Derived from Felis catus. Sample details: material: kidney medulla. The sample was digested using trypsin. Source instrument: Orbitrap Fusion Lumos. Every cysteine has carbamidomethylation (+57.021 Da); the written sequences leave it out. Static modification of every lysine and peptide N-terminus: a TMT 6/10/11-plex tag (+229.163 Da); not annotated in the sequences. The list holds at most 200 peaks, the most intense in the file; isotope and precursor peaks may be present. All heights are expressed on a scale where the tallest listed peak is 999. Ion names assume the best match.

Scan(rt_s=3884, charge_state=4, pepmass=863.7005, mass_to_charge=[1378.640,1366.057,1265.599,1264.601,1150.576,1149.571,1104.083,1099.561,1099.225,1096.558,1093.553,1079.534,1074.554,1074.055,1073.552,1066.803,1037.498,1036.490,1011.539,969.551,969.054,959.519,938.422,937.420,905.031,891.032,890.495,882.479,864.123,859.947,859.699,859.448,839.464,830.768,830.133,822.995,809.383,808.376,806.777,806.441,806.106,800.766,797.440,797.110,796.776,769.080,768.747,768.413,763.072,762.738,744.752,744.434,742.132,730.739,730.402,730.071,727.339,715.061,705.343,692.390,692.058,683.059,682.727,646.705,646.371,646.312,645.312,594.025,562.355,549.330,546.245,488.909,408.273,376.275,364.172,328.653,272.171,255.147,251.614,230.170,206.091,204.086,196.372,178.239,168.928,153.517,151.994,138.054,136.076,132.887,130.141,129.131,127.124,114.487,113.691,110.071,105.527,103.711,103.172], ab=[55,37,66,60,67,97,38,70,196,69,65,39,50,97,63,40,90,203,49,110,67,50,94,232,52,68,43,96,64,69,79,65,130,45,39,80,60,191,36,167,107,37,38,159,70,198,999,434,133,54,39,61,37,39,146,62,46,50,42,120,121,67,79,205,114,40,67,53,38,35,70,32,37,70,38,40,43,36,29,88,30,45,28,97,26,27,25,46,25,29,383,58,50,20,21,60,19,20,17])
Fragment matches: 110.071 = H immonium, 127.124 = reporter ion, 129.131 = reporter ion, 130.141 = reporter ion, 136.076 = Y immonium, 230.170 = tag ion, 255.147 = y(2)-NH3, 272.171 = y(2), 408.273 = b(3)^2, 546.245 = y(4), 645.312 = y(5), 646.312 = y(5) M+1, 646.371 = b(10)^3, 646.705 = b(10)^3 M+1, 692.058 = b(11)^3, 692.390 = b(11)^3 M+1, 730.071 = b(12)^3, 730.402 = b(12)^3 M+1, 730.739 = b(12)^3 M+2, 768.413 = b(13)^3, 768.747 = b(13)^3 M+1, 769.080 = b(13)^3 M+2, 806.106 = b(14)^3, 806.441 = b(14)^3 M+1, 806.777 = b(14)^3 M+2, 808.376 = y(6), 809.383 = y(6) M+1, 822.995 = b(8)^2, 859.448 = prec-NH3^4, 859.699 = prec-NH3^4 M+1, 859.947 = prec-NH3^4 M+2, 937.420 = y(7), 938.422 = y(7) M+1, 969.054 = b(10)^2, 969.551 = b(10)^2 M+1, 1036.490 = y(8), 1037.498 = y(8) M+1, 1149.571 = y(9), 1150.576 = y(9) M+1, 1264.601 = y(10), 1265.599 = y(10) M+1, 1378.640 = y(11)
ID: VKETQKENYEHNDLVEYVCNPR
Posterior probability: 99%
PTMs: only the fixed ones; Calculated monoisotopic mass: 3450.7810 Da; Precursor error: -2.4 ppm; Intensity explained: 64%; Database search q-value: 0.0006; Protein match: Sushi domain-containing protein (CFH, A0ABI7ZF47); Observed mass: 3450.773 Da